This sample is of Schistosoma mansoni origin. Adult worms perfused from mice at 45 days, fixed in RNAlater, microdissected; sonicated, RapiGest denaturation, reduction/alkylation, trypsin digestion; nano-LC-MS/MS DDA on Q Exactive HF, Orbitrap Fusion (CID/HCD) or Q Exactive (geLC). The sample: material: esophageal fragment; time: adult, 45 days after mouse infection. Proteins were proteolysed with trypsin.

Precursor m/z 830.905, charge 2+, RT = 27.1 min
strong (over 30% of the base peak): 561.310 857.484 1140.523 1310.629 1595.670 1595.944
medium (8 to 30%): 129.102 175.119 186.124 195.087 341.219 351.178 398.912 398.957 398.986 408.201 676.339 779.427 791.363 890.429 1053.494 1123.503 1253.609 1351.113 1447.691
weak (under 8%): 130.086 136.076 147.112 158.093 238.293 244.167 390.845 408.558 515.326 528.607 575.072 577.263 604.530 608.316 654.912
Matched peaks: 175.119 (y_1 +R), 561.310 (y_6), 676.339 (y_7 +D), 791.363 (y_8 +D), 890.429 (y_9 +V), 1053.494 (y_10 +Y), 1140.523 (y_11 +S), 1253.609 (y_12 +L), 1310.629 (y_13 +G), 1447.691 (y_14 +H), 351.178 (b_3 +[Carbamidomethyl]-GVH), 408.201 (b_4 +G), 608.316 (b_6 +LS), 158.093 (y_1-NH3), 1123.503 (y_11-NH3), 186.124 (a_2), 195.087 (HG internal), 136.076 (imm. Y)
Best candidate: [Carbamidomethyl]-GVHGLSYVDDGSGGKR
ID confidence: medium